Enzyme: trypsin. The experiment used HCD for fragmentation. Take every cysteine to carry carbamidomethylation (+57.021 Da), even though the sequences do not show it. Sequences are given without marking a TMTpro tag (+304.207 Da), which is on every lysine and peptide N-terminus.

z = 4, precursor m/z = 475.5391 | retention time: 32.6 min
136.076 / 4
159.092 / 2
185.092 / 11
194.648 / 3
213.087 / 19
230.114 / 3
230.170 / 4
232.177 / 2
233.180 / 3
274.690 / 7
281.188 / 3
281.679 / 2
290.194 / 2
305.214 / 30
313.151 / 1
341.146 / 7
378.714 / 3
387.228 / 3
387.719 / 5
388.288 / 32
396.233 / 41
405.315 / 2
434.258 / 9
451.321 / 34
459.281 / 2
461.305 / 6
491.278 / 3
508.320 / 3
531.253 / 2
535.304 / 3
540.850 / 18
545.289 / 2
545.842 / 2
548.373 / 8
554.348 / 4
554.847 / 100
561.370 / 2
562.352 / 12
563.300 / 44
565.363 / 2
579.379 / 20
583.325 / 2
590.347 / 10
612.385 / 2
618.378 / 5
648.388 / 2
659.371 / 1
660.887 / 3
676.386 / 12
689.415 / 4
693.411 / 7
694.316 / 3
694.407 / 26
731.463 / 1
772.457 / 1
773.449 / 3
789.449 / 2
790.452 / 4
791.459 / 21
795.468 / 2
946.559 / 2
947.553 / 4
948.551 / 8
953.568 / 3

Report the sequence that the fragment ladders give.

The precursor, m/z 475.5391 with charge state 4+, has neutral mass 1898.127 Da.

The y ladder begins at 19.018 (water plus a proton) and is read from the C-terminus:
y1 451.321: +432.303 = K(+304.21)
y2 579.379: +128.058 = Q
y3 694.407: +115.028 = D
y4 791.459: +97.052 = P
Difference between MH+ and the last y ion: 1107.68 = a gap, not read here

b series read N-terminus first; origin at a proton (1.007):
b1 434.258: +433.251 = E with the terminal +304.21
b2 563.300: +129.042 = E
b3 676.386: +113.086 = L/I

Across the two ladders, b 676.386 to the complement of y 791.459: 432.30 = K(+304.21)

Calculated mass 1898.129 Da; matched peptide EELKPDQK. Telling L from I takes more than these masses.

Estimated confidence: confident, 99%
Assignments:
* 451.321 = y1
* 579.379 = y2
* 290.194 = y2(2+)
* 694.407 = y3
* 791.459 = y4
* 396.233 = y4(2+)
* 612.385 = y5(2+)
* 434.258 = b1
* 563.300 = b2
* 676.386 = b3
* 554.847 = b4(2+)
* 660.887 = b6(2+)
* 561.370 = y2-H2O
* 562.352 = y2-NH3
* 281.679 = y2-NH3(2+)
* 773.449 = y4-H2O
* 387.228 = y4-H2O(2+)
* 387.719 = y4-NH3(2+)
* 545.289 = b2-H2O
* 545.842 = b4-H2O(2+)
* 535.304 = a2
* 648.388 = a3
* 185.092 = int. PD-CO
* 213.087 = int. PD
* 341.146 = int. PDQ
* 305.214 = intact tag